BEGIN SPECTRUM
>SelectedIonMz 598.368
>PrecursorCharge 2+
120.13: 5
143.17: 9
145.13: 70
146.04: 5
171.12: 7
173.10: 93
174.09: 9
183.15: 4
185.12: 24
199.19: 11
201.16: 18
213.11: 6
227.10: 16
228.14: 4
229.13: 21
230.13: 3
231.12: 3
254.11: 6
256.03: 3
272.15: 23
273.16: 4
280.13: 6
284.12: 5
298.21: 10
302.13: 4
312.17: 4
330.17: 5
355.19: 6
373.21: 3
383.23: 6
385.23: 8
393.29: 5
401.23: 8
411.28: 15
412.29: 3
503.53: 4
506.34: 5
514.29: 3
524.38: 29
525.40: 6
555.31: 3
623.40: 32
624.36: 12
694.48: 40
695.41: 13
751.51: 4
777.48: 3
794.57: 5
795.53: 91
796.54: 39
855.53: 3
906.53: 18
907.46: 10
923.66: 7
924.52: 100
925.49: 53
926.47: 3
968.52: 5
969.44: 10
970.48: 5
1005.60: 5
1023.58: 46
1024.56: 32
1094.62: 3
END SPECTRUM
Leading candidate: TAVETAVLLLR[Label:13C(6)15N(4)]
Estimated confidence: 0.99
Mods: a heavy SILAC label on R11; Elemental formula: C47[13C]6H96N10[15N]4O16; Monoisotopic mass: 1194.7211 Da; Share of listed intensity explained: 80%; Bond coverage: 10 of 10; Source protein: T-complex protein 1 subunit gamma (CCT3, P49368); Precursor neutral mass: 1194.721 Da
Fragment assignments:
y1: 185.12
y2: 298.21
y3: 411.28
y4: 524.38
y5: 623.40
y6: 694.48
y7: 795.53
y8: 924.52
y9: 1023.58
y10: 1094.62
b2: 173.10
b3: 272.15
b4: 401.23
y2-H2O: 280.13
y3-H2O: 393.29
y4-H2O: 506.34
y7-H2O: 777.48
y8-H2O: 906.53
y9-H2O: 1005.60
b3-H2O: 254.11
b4-H2O: 383.23
b6-H2O: 555.31
a2: 145.13
a4: 373.21
y3 M+1: 412.29
y4 M+1: 525.40
y5 M+1: 624.36
y6 M+1: 695.41
y7 M+1: 796.54
y8-H2O M+1: 907.46
y8 M+1: 925.49
y9 M+1: 1024.56

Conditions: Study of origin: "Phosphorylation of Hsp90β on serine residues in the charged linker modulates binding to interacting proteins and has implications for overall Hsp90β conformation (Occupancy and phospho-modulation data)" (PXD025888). Sample: Homo sapiens. The experiment used Orbitrap Fusion as its mass spectrometer. Fragment tolerance: 0.5 m/z.